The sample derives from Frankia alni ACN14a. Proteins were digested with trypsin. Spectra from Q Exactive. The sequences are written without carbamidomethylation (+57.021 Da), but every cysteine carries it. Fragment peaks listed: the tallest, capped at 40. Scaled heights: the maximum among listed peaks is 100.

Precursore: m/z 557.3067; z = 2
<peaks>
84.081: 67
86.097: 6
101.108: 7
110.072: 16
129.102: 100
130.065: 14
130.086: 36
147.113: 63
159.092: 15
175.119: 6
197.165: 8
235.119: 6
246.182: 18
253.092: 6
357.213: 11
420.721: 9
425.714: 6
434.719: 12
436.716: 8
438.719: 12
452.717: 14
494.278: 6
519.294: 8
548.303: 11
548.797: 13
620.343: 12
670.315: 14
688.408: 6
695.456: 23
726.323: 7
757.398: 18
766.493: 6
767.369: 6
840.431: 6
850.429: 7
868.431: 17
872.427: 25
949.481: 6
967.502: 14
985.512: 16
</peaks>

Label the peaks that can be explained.
147.113  y1
246.182  y2
519.294  y4
620.343  y5
757.398  y6
872.427  y7
436.716  y7^2
985.512  y8
357.213  b3
494.278  b4
868.431  b7
434.719  b7^2
967.502  b8
129.102  y1-H2O
130.086  y1-NH3
850.429  b7-H2O
425.714  b7-H2O^2
949.481  b8-H2O
101.108  a1
548.303  precursor-H2O^2
548.797  precursor-NH3^2
253.092  internal DH
84.081  immonium K-NH3
86.097  immonium L/I
110.072  immonium H
159.092  immonium W

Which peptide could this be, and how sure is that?
KLDHTSWVK
Reliability: 99%
Not ruled out: -
Looks chimeric with: RPDATEPHAPKPVRV (3+, m/z 557.31): b6 670.315, y6 695.456, y7 766.493, b7 767.369